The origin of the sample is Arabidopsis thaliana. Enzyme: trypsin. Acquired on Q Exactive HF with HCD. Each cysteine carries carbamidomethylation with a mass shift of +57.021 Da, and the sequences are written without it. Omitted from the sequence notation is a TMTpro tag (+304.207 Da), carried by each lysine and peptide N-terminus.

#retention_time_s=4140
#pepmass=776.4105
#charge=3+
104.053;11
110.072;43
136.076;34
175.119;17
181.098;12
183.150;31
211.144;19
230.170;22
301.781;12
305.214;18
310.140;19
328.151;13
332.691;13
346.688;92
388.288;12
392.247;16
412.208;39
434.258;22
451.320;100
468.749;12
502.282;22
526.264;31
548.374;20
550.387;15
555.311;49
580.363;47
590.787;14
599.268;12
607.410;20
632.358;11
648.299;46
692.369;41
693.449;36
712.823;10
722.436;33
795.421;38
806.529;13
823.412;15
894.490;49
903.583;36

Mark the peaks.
{"imm(M)": 104.053, "imm(H)": 110.072, "imm(Y)": 136.076, "PL-CO internal": 183.150, "PL internal": 211.144, "cleaved tag": 305.214, "b3++": 346.688, "b1+": 392.247, "b4++": 412.208, "y1+": 451.320, "b5++": 468.749, "b6++": 526.264, "b2+": 555.311, "y2+": 580.363, "b7++": 590.787, "b8++": 648.299, "b3+": 692.369, "y3+": 693.449, "b9++": 712.823, "y4+": 806.529, "b4+": 823.412, "y5+": 903.583}

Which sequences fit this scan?
#1 SYHMIDEDEPLLEK, probability 99%